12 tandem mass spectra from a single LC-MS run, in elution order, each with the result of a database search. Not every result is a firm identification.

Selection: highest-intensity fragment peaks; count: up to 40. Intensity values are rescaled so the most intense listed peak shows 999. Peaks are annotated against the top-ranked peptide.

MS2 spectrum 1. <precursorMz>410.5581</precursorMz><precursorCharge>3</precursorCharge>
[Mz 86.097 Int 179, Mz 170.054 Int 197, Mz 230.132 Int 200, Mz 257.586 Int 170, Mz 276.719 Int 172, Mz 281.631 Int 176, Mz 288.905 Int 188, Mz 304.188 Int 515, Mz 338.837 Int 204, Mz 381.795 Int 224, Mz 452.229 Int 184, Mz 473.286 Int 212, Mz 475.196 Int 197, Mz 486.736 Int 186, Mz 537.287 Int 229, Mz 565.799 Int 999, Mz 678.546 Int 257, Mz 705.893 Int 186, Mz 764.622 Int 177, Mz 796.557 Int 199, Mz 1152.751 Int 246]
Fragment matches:
y10++: 565.799
y9++: 537.287
y4: 473.286
imm. L/I: 86.097
Top hit: VGSLREDIGQR, 90%

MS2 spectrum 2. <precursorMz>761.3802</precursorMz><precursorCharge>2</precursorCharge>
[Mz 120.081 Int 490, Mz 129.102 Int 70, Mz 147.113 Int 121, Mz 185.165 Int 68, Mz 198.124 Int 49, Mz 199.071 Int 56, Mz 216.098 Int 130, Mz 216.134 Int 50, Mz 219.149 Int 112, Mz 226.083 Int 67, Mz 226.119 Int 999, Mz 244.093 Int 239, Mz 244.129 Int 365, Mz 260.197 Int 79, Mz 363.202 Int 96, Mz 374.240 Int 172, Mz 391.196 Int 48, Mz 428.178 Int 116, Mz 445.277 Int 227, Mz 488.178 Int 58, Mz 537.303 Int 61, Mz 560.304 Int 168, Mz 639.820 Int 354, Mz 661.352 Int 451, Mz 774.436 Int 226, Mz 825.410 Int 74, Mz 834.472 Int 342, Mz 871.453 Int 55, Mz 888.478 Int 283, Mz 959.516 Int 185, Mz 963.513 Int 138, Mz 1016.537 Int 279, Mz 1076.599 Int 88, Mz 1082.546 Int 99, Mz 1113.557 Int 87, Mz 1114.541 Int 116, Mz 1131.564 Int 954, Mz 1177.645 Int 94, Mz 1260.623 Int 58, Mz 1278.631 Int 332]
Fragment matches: none made
Top hit: none found

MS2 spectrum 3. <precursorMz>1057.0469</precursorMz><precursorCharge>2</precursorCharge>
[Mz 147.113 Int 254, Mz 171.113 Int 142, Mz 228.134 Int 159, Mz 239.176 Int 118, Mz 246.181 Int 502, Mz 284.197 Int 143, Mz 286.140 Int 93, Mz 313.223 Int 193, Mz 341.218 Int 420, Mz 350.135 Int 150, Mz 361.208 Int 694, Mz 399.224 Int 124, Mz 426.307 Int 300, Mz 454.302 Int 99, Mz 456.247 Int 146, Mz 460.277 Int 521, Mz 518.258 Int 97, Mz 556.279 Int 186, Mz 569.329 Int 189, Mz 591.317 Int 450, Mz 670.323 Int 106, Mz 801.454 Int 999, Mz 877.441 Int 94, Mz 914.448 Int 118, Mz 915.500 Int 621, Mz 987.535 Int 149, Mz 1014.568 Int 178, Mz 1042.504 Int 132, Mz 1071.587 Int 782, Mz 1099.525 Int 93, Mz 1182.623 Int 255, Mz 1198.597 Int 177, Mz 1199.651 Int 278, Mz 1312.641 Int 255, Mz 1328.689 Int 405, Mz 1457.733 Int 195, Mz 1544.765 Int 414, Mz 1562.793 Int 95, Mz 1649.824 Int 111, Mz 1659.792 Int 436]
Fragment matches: none made
Top hit: not identified

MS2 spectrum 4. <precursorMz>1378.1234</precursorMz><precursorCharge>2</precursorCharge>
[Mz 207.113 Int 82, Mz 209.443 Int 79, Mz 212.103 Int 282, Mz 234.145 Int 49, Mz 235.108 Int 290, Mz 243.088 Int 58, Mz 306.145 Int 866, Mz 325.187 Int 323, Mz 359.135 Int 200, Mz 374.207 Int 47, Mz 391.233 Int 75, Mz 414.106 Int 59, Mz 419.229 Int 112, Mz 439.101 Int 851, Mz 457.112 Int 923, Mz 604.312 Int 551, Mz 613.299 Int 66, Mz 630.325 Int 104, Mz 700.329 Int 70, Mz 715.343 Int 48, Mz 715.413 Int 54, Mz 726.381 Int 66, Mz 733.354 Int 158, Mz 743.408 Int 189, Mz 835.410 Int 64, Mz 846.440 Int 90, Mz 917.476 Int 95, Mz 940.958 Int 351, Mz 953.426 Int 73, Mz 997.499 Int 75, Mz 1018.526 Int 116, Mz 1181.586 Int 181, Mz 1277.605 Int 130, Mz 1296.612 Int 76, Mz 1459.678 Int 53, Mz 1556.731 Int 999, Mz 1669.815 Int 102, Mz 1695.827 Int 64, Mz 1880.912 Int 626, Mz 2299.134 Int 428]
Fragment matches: none made
Top hit: no confident match

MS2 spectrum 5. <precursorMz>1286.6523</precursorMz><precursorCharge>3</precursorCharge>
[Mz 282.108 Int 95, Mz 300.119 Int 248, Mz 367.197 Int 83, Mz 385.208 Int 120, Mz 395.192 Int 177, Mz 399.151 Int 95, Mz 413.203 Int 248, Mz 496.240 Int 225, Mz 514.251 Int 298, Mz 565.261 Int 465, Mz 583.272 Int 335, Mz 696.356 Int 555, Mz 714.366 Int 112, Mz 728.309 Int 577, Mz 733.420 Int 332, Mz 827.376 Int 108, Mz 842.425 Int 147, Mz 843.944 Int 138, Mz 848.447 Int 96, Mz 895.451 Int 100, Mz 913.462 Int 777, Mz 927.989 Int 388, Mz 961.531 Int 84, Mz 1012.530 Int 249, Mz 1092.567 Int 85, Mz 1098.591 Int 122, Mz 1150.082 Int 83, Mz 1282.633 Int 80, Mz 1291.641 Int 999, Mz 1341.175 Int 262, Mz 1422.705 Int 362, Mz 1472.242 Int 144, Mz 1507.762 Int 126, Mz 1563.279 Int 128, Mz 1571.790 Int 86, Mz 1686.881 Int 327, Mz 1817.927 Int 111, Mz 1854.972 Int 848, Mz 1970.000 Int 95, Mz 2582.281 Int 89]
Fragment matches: none made
Top hit: no reliable match

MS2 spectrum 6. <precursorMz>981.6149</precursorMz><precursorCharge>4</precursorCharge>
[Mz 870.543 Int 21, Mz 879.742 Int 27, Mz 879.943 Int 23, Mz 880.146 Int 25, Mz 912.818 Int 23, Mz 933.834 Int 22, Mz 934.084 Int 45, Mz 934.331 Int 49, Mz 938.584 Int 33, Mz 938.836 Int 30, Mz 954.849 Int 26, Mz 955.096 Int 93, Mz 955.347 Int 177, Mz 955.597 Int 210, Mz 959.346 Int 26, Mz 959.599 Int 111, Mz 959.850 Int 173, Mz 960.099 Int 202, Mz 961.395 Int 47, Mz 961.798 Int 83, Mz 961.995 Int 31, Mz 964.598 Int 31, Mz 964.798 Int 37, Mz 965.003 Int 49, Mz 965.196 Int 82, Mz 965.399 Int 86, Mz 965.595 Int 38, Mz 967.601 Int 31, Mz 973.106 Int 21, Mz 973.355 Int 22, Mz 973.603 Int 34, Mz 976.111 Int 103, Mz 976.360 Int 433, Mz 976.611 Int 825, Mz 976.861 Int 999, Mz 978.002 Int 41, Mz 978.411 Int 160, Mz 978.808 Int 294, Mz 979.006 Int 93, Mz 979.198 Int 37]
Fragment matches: none made
Top hit: unassigned

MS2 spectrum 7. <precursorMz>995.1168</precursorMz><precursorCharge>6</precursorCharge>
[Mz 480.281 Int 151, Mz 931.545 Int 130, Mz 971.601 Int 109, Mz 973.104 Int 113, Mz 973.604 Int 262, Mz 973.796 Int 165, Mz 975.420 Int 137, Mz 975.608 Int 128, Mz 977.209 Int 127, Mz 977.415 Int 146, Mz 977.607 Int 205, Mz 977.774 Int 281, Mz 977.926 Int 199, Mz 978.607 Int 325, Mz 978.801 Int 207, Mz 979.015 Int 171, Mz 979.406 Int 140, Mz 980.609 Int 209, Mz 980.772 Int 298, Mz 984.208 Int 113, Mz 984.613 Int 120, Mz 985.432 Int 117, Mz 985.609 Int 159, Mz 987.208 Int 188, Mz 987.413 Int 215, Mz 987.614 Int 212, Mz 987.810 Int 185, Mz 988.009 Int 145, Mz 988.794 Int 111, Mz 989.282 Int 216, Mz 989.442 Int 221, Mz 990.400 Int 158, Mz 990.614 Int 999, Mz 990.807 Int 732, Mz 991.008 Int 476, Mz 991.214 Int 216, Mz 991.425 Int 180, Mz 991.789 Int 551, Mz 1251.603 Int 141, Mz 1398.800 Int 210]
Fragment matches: none made
Top hit: no confident match

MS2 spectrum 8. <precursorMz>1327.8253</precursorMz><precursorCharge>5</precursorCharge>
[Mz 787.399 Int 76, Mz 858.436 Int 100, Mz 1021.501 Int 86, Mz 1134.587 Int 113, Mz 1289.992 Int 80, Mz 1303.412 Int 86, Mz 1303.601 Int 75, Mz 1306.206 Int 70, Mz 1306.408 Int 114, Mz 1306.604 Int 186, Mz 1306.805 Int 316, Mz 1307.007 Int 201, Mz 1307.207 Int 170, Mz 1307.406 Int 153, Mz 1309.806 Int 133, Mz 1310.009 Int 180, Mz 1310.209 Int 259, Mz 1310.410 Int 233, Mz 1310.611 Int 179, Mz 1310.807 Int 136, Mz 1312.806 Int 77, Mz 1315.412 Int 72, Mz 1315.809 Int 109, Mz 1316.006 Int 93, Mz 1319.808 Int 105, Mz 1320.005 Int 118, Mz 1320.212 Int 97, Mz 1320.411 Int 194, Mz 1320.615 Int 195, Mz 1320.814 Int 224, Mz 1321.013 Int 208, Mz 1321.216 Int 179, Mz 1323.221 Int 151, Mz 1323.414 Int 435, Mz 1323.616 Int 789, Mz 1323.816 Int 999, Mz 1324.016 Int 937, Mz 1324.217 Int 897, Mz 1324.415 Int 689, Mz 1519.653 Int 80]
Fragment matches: none made
Top hit: none found

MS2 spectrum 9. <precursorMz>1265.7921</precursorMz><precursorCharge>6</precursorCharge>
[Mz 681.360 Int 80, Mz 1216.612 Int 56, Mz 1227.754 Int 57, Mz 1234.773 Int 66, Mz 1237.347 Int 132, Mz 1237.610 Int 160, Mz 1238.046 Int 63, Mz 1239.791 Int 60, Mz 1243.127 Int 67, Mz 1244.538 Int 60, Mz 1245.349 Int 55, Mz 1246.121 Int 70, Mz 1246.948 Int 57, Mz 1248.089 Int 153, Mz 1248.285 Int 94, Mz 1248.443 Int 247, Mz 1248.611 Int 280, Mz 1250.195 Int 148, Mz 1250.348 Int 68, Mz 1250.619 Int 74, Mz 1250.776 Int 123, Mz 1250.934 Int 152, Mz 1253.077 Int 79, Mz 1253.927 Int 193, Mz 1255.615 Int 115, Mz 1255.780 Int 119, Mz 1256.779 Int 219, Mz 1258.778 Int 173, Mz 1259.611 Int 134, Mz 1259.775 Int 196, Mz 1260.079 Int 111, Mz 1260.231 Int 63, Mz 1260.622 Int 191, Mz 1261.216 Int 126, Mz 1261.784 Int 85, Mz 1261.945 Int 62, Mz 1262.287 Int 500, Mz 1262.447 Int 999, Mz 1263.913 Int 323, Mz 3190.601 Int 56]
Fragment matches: none made
Top hit: no confident match

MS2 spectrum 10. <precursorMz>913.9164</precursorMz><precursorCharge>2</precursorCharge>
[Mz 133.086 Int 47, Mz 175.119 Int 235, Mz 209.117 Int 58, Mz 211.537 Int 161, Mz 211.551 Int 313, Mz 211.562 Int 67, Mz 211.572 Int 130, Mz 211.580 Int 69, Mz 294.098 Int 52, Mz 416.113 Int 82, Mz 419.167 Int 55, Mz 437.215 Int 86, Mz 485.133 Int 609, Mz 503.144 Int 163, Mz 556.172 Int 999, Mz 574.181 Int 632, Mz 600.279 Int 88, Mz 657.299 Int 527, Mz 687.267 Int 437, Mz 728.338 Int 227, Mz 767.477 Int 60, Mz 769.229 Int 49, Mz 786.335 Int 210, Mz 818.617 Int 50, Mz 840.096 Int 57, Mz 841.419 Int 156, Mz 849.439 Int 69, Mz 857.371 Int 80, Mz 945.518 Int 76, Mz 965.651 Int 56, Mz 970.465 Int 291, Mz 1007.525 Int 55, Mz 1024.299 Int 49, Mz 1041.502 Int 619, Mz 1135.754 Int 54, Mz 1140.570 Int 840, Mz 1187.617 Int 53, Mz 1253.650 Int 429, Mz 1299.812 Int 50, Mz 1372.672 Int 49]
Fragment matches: none made
Top hit: no confident match

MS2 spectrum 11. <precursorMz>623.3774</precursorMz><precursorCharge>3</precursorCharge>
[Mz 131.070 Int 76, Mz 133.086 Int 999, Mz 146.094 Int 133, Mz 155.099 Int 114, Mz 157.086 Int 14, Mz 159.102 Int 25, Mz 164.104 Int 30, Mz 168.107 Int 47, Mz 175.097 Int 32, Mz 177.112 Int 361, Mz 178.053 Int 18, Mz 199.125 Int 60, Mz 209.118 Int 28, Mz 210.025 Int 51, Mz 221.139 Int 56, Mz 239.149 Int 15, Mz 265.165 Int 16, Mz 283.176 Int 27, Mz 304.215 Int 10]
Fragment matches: none made
Top hit: no peptide assigned

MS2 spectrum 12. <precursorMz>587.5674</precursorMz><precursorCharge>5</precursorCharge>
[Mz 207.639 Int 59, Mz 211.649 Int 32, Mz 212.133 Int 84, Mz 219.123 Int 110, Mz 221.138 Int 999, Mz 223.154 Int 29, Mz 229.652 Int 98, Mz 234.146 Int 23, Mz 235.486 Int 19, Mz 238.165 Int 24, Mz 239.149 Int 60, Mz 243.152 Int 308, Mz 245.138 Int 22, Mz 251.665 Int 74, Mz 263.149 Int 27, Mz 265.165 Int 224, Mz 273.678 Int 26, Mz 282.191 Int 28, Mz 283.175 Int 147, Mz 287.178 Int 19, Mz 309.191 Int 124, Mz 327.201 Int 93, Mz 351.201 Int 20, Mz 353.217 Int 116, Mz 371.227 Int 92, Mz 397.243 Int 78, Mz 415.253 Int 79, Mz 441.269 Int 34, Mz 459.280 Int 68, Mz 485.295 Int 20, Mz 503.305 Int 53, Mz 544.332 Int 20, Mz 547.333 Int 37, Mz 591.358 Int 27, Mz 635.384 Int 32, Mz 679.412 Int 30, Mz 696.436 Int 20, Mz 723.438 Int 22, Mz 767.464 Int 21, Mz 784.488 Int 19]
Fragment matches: none made
Top hit: no peptide assigned

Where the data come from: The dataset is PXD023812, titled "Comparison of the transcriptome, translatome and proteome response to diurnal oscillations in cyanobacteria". The sample is from Synechocystis sp. PCC 6803 substr. GT-I. Enzyme: trypsin. Spectra were recorded on Q Exactive HF using HCD fragmentation.